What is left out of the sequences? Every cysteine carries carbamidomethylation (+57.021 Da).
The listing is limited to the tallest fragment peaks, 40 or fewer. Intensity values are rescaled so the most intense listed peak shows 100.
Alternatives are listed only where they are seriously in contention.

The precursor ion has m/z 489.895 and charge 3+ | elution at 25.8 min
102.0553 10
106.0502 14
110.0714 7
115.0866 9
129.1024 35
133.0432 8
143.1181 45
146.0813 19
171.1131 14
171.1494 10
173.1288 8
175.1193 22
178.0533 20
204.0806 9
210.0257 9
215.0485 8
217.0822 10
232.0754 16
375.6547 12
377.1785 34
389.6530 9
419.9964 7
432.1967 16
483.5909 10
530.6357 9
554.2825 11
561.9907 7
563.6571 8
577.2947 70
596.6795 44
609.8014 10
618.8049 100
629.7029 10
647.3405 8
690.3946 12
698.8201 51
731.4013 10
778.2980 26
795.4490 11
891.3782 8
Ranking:
1) ACERTCLSLSDR (prob. 99%)
Elemental formula: C56H98N20O22S2
Explained intensity: 51%
Protein match: Mucin-6 (MUC6, Q6W4X9)
Organism: Homo sapiens
Order not shown by the fragments: R4-C6, S8-L9, S10-D11
Peaks accounted for:
102.0553 10 Imm-E
106.0502 14 n/a
110.0714 7 n/a
115.0866 9 n/a
129.1024 35 n/a
133.0432 8 Imm-C(cam)
143.1181 45 n/a
146.0813 19 n/a
171.1131 14 n/a
171.1494 10 n/a
173.1288 8 n/a
175.1193 22 y_1
178.0533 20 n/a
204.0806 9 a_2
210.0257 9 n/a
215.0485 8 n/a
217.0822 10 n/a
232.0754 16 b_2
375.6547 12 n/a
377.1785 34 y_3
389.6530 9 b_6(2+)
419.9964 7 n/a
432.1967 16 n/a
483.5909 10 n/a
530.6357 9 n/a
554.2825 11 y_9(2+)
561.9907 7 n/a
563.6571 8 n/a
577.2947 70 y_5
596.6795 44 n/a
609.8014 10 y_10-H2O(2+)
618.8049 100 y_10(2+)
629.7029 10 n/a
647.3405 8 n/a
690.3946 12 n/a
698.8201 51 y_11(2+)
731.4013 10 n/a
778.2980 26 b_6
795.4490 11 n/a
891.3782 8 b_7

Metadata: Organism(s): Homo sapiens. Conditions of this sample: genotype: wild type. The peptides were not produced by a protease digestion step. Acquisition instrument: Orbitrap Exploris 480.